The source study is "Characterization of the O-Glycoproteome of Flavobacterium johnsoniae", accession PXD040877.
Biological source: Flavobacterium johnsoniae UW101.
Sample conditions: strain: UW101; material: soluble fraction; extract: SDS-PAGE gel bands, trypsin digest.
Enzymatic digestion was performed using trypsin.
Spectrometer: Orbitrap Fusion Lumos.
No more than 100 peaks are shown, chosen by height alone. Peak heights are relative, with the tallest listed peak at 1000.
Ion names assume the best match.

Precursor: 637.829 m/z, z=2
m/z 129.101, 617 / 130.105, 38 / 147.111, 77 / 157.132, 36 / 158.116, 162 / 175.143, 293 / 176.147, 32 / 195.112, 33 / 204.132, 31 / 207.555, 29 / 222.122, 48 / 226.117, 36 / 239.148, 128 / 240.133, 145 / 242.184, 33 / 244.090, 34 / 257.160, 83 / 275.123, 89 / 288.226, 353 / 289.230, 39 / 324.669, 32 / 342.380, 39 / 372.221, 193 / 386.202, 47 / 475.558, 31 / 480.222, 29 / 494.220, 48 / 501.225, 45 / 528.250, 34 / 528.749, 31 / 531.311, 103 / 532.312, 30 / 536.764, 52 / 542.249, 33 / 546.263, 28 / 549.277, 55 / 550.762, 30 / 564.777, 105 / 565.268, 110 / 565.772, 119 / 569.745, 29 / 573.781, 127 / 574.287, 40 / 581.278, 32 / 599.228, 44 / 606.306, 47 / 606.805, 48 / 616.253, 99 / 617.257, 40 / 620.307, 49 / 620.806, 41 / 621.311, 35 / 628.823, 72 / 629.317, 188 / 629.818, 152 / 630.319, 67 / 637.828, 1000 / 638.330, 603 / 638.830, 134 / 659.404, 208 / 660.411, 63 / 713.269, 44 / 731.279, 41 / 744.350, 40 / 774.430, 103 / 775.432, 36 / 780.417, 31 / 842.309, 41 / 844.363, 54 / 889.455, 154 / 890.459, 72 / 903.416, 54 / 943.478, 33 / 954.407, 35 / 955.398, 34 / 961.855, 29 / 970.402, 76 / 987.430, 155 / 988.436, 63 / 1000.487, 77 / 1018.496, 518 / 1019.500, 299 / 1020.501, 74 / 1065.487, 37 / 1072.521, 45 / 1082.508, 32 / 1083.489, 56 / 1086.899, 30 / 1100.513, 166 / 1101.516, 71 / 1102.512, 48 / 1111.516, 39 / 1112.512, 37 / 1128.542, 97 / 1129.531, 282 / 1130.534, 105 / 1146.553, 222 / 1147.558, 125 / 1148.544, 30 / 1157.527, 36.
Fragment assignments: -
Peptide candidates: unassigned
Observed mass: 1273.643 Da